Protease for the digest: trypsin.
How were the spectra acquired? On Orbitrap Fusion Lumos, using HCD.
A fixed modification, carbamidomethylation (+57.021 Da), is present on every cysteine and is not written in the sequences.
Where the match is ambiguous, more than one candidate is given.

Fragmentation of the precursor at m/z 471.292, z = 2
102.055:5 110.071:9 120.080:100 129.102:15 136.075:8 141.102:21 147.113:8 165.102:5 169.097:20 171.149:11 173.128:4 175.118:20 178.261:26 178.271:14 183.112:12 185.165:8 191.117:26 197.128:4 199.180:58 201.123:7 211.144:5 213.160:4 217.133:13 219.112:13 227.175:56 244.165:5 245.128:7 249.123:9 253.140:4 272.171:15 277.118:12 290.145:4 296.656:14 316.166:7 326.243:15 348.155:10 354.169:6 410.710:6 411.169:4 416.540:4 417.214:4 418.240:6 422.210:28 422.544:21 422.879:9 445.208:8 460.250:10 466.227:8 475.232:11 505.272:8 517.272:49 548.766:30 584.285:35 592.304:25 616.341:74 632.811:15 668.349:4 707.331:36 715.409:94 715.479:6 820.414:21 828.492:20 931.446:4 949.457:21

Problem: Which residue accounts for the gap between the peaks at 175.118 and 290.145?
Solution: Subtraction gives 115.027, which matches the residue mass of aspartate (D) (115.027).

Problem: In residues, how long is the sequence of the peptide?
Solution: 9 residues long.

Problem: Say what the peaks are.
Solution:
175.118,y1 +R
290.145,y2 +D
460.250,y4 +GI
517.272,y5 +G
616.341,y6 +V
715.409,y7 +V
828.492,y8 +L
227.175,b2 +IL
326.243,b3 +V
199.180,a2

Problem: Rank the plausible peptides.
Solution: {"ILVVGGIDR": "99%"}
Further peaks fit a co-eluting peptide: FPAFELDSSKRD/3 at m/z 471.23, with b2 245.128, b3 316.166, y3 418.240, y4 505.272, y5 592.304, y6 707.331, y7 820.414, y8 949.457